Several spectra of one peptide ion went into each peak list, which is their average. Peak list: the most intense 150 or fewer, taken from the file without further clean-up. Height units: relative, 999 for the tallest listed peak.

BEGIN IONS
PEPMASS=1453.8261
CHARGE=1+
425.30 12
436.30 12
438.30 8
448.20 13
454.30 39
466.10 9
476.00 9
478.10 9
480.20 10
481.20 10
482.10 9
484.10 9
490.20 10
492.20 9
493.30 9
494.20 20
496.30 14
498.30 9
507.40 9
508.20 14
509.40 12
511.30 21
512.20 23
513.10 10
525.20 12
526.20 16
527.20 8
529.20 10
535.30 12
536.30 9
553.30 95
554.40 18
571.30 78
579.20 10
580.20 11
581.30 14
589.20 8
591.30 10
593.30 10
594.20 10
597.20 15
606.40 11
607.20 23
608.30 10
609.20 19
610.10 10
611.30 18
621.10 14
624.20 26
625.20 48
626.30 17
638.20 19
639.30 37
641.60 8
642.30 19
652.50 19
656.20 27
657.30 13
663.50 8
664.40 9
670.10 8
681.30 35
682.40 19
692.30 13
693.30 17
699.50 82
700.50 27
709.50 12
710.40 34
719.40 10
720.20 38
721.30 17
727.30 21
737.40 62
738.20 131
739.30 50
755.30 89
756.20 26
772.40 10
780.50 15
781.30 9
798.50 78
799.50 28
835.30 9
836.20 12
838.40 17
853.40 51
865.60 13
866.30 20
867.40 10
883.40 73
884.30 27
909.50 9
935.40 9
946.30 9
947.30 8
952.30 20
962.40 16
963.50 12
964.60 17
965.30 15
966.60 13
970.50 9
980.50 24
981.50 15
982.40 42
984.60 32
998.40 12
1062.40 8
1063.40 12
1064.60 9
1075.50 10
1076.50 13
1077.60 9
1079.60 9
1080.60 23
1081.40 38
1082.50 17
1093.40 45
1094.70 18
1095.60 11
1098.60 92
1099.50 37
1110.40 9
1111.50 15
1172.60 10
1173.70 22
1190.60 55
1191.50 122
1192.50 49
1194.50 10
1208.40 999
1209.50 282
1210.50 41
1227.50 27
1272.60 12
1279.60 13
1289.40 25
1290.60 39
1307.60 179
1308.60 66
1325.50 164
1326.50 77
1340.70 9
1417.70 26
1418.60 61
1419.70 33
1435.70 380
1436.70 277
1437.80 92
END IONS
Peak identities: y6 699.50, y10 1098.60, b7 755.30, b11 1208.40, b12 +V 1307.60, y5-H2O 553.30, b11-H2O 1190.60, p-H2O 1435.70, y5-H2O isotope 554.40, y6 isotope 700.50, b7 isotope 756.20, y10 isotope 1099.50, b11 isotope 1209.50, b12 isotope 1308.60
Candidate: ILENGEVKPLDVK
Estimated probability: 99%
Intensity explained: 42%
Bonds covered: 4 of 12
Source protein: Co-chaperonin GroES (groES, P0A6F9)
Location: 48-60
Order not shown by the fragments: I1-E3, N4-V7, K8-D11

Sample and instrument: The sample originates from Escherichia coli. Which fragmentation method? CID. Expect fragment mass errors of up to 0.5 m/z.